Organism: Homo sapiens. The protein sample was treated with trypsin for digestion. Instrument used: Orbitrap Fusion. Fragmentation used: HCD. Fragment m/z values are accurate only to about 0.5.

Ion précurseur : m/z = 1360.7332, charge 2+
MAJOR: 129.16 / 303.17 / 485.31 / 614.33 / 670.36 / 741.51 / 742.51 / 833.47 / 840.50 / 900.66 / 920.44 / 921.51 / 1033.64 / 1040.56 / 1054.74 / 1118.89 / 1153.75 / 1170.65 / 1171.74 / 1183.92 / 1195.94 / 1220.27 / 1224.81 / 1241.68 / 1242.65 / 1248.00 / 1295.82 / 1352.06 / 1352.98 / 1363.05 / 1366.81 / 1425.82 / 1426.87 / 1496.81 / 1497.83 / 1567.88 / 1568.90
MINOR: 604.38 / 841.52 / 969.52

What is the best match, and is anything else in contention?
LIEEKGAVEALAAALAHISGATSVDQR - very high, 99%

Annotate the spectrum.
303.17 = y2; 485.31 = b4; 604.38 = y5; 670.36 = b6; 741.51 = b7; 833.47 = y8; 840.50 = b8; 841.52 = b8 13C; 920.44 = y9; 921.51 = y9 13C; 969.52 = b9; 1033.64 = y10; 1040.56 = b10; 1054.74 = y22++; 1118.89 = y23++; 1153.75 = b11; 1170.65 = y11; 1224.81 = b12; 1241.68 = y12; 1242.65 = y12 13C; 1248.00 = y25++; 1295.82 = b13; 1352.06 = p-H2O++; 1366.81 = b14; 1425.82 = y14; 1426.87 = y14 13C; 1496.81 = y15; 1497.83 = y15 13C; 1567.88 = y16; 1568.90 = y16 13C

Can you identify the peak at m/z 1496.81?
Ion y15 is the peak at m/z 1496.81: the last 15 residues (AALAHISGATSVDQR), charge 1+.